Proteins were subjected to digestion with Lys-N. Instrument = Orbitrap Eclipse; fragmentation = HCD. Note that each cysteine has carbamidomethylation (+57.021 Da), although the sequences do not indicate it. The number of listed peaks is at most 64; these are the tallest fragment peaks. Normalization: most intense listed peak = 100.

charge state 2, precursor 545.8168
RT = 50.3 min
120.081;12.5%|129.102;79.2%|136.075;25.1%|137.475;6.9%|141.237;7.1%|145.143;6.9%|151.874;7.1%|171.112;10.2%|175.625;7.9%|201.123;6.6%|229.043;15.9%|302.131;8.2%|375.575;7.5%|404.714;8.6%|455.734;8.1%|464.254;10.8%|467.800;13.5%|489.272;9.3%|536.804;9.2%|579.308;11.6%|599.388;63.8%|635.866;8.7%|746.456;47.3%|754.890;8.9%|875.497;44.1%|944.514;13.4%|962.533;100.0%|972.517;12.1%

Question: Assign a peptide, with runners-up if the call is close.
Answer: KSEFPIRTL [0.99]

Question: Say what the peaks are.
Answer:
* 599.388 = y(5)
* 746.456 = y(6)
* 875.497 = y(7)
* 962.533 = y(8)
* 944.514 = y(8)-H2O
* 536.804 = p-H2O++
* 120.081 = Imm-F